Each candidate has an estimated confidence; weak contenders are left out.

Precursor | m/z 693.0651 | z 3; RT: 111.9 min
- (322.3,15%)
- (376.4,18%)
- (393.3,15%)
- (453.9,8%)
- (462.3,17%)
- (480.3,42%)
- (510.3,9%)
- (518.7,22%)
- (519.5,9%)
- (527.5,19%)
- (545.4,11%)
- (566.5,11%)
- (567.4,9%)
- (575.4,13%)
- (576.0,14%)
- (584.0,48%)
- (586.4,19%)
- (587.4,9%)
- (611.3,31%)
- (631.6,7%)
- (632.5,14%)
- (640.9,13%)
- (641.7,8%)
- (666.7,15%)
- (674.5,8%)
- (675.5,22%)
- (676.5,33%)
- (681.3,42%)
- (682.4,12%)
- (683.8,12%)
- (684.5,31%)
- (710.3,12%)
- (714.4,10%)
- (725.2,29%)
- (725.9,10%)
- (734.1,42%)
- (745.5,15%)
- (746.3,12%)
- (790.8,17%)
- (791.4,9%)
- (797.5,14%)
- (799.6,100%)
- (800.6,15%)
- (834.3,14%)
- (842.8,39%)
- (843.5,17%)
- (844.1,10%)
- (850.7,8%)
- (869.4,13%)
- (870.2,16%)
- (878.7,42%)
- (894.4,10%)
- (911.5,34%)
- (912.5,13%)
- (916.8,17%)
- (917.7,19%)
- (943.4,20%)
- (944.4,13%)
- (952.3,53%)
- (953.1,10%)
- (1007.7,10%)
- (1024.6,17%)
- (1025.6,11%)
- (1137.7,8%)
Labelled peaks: y2 at 322.3; y3 at 393.3; y4 at 480.3; y5 at 611.3; y6 at 710.3; y7 at 797.5; y8 at 911.5; y9 at 1024.6; y10 at 1137.7; b8++ at 527.5; b9++ at 584.0; b10++ at 640.9; b11++ at 684.5; b12++ at 734.1; b13++ at 799.6; b14++ at 842.8; b15++ at 878.7; b16++ at 952.3; b3-H2O at 510.3; y8 iso1 at 912.5; y9 iso1 at 1025.6
Proposed peptide: K[+229.1629]LGNNALLLNSVMSAFR (90%); else [+229.1629]-KLGNNALLLNSVMSAFR (10%)
The fragments leave the site open.
Modified residues: a TMT 6/10/11-plex tag on K1; Molecular formula: C89[13C]4H158N25[15N]O25S; Calculated monoisotopic mass: 2076.1717 Da; Backbone bonds with an ion: 10 of 16; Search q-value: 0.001; Species: Homo sapiens; Neutral mass: 2076.173 Da; Residues the ladder does not order: K1-L7

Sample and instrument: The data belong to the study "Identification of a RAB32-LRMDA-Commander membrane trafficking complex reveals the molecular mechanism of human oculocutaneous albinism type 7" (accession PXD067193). Source organism: Homo sapiens. Conditions of this sample: material: GFP-trap pulldown from cultured cells; treatment: GFP-trap pull-down; method: TMT 10plex, high-pH fractionated, SPS-MS3, Proteome Discoverer result file. Digested with trypsin. Which fragmentation method? CID. Fragments were measured at unit resolution, so match them within 0.5 m/z.